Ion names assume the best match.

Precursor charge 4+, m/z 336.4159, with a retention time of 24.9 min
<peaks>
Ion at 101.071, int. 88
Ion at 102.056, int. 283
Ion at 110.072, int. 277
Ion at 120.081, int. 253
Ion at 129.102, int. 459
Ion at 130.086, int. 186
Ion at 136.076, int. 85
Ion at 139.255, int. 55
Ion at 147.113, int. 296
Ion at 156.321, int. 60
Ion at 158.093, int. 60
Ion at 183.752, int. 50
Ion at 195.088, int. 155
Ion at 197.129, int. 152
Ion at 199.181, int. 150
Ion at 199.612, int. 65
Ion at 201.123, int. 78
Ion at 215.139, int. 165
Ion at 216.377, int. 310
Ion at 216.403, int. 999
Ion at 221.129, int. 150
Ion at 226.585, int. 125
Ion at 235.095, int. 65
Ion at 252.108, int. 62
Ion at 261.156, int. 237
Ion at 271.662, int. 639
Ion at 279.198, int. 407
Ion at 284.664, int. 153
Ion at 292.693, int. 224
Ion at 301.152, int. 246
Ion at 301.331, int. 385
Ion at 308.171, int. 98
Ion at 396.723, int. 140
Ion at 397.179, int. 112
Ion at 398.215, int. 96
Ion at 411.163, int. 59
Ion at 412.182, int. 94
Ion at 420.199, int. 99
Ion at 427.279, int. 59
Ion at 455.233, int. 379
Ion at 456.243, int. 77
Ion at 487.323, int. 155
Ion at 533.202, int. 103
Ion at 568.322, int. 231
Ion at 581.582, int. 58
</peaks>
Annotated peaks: y1 = 147.11, y2 = 261.16, y3 = 398.22, y3++ = 199.61, y4 = 455.23, y5 = 568.32, y5++ = 284.66, b3 = 301.15, b5 = 533.20, y1-H2O = 129.10, y1-NH3 = 130.09, y7-H2O++ = 396.72, b4-H2O = 412.18, internal LGH = 308.17, imm E = 102.06, imm H = 110.07
Rank 1: KGDECELLGHNK, probability 99%
Modifications: none
Monoisotopic mass: 1341.6347 Da
Explained intensity: 39%
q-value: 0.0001
Taxon: Mus musculus
Neutral mass: 1341.634 Da

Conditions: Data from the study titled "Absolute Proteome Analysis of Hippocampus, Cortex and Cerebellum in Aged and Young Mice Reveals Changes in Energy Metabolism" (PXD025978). The specimen is from Mus musculus. The protein sample was treated with trypsin for digestion. Acquired on Q Exactive HF with HCD.